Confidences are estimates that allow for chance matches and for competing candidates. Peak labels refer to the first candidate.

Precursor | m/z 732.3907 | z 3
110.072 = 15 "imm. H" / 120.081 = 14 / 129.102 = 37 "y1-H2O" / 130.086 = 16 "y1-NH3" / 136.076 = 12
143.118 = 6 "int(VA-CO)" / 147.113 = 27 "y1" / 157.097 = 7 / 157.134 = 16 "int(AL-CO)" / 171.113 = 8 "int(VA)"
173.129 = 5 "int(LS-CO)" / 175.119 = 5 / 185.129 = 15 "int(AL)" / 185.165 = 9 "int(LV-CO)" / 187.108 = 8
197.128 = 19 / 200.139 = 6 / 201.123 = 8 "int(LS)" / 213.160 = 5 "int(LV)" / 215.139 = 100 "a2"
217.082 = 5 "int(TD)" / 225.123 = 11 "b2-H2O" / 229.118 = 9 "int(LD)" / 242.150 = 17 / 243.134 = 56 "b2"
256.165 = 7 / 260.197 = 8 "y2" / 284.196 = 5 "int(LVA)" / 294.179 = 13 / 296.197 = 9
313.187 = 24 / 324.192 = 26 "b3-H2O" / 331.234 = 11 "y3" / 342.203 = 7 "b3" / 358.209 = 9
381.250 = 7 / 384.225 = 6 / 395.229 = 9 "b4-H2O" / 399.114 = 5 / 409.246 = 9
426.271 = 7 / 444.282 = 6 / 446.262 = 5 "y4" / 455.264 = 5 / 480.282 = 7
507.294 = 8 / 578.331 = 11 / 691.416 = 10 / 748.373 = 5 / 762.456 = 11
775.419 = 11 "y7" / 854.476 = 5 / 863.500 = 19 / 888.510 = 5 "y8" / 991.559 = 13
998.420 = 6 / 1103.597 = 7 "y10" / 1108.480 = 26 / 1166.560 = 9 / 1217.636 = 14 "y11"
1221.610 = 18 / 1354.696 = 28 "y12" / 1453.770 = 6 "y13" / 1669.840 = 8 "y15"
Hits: {"ELVALTDVHNNTLSELDAIK": 0.99}
PTMs: none
Formula: C95H159N25O34
Theoretical neutral mass: 2194.1481 Da
Bonds covered: 13 of 19
Neutral mass: 2194.150 Da

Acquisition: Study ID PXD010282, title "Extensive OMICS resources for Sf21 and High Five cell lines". The study covers Spodoptera frugiperda and Trichoplusia ni. Sample details: strain: Sf21; material: cells; extract: tryptic peptides, high pH reversed-phase prefractionated; method: MaxQuant Andromeda peak list, HCD FTMS. The peptides result from digestion with trypsin. Charge deconvolution was applied to those fragments whose charge was readable.